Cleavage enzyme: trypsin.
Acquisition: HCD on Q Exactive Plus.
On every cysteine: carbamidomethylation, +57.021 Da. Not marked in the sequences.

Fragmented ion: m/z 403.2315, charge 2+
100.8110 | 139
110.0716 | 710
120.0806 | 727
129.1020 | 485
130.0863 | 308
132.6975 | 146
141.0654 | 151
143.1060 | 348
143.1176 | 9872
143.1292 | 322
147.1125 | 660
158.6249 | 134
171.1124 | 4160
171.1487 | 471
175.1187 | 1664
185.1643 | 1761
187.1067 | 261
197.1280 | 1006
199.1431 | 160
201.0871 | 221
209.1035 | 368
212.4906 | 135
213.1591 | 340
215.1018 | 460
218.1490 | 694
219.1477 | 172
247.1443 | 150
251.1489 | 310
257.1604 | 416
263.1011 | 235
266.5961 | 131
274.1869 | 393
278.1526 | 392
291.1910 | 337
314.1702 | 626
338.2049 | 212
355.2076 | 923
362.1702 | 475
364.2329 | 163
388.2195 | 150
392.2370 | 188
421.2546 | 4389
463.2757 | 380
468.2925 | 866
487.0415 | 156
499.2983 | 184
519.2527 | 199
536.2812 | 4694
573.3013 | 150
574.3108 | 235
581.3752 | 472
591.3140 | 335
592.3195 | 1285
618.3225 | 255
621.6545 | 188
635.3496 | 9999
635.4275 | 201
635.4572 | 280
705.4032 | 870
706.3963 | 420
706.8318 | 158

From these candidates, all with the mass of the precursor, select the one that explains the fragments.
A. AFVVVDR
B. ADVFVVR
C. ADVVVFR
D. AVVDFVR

D, peptide AVVDFVR. Ion matches (b and y): 1 for A, 2 for B, 2 for C and 6 for D.

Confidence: 98%
Interpreted peaks: 120.0806 (imm(F)), 143.1176 (a2), 171.1124 (b2), 171.1487 (VV-CO internal), 175.1187 (y1), 187.1067 (VD-CO internal), 199.1431 (VV internal), 215.1018 (VD internal), 219.1477 (FV-CO internal), 247.1443 (FV internal), 257.1604 (y2-NH3), 263.1011 (DF internal), 274.1869 (y2), 314.1702 (VVD internal), 362.1702 (VDF internal), 421.2546 (y3), 519.2527 (y4-NH3), 536.2812 (y4), 618.3225 (y5-NH3), 635.3496 (y5)